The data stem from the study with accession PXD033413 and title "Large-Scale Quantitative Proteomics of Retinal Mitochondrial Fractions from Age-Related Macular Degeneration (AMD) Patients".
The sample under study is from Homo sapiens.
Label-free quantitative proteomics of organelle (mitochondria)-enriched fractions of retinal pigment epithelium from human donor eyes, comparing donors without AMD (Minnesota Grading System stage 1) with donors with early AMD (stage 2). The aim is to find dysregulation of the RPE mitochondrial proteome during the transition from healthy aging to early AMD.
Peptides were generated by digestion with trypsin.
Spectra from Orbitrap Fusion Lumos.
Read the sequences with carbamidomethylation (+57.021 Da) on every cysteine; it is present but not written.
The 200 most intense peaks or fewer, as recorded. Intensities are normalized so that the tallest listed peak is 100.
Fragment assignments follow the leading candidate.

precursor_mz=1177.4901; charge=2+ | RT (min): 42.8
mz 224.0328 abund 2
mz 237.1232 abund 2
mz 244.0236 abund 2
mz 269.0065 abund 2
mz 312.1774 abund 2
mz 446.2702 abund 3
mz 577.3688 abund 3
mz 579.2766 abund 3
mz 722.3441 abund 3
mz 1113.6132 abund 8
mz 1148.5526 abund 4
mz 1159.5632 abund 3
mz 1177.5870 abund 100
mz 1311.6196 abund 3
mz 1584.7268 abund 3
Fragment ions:
  312.1774 y2
  722.3441 y5
  1148.5526 y9
  1311.6196 y10
  1584.7268 y13
  237.1232 a2
Leading candidate: TYSECEDGTYSPEISWHHR
Certainty: high, 90%
Molecular formula: C101H140N28O36S
Calculated monoisotopic mass: 2352.9706 Da
Mass error: -2.1 ppm
Explained intensity: 12%
Backbone bonds with an ion: 5 of 18
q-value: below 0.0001
Protein match: Phosphatidylserine synthase 1 (PTDSS1, P48651)
Location: 415-433
Residues the ladder does not order: T1-E6, D7-T9, S11-I14, S15-H17, H18-R19